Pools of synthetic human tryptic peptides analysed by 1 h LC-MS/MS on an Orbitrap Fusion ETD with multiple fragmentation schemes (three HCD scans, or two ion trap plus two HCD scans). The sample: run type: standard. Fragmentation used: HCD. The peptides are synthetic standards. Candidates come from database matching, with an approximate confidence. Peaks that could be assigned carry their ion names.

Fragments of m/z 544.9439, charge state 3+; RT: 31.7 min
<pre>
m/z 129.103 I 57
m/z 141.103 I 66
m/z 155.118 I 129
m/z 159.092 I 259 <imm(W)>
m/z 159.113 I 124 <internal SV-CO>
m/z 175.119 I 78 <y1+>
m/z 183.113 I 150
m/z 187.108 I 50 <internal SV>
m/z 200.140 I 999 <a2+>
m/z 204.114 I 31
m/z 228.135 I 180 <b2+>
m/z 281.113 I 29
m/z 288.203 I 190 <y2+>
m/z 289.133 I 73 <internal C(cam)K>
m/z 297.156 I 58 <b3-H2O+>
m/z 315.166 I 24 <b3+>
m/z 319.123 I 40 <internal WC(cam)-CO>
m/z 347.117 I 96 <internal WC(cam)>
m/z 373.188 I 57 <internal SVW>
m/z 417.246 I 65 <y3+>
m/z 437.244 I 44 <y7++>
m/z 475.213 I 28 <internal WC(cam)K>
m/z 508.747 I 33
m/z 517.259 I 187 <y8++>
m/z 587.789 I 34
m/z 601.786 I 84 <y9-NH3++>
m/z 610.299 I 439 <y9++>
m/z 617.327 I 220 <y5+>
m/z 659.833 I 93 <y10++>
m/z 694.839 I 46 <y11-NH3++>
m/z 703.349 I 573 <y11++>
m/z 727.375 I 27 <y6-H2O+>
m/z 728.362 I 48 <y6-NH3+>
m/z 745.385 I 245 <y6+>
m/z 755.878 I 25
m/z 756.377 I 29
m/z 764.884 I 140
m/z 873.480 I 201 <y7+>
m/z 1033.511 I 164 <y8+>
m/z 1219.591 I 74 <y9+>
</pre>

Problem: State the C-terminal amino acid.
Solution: R, that is, arginine.

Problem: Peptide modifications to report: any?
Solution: Yes. The peptide carries the following: carbamidomethylation on C6.

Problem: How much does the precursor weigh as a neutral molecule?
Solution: 1631.810 Da, i.e. (m/z − 1.00728) × 3.

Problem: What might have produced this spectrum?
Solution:
1. NISVWC(cam)KQAEEIR, confident, 99%

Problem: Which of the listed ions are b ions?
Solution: b2 and b3.

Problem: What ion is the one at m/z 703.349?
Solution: Ion: y11++. m/z: 703.349. Corresponds to the last 11 residues (SVWCKQAEEIR), charge 2+.

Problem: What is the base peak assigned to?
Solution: m/z 200.140 is identified as a2+, representing the first 2 residues (NI), charge 1+, minus CO.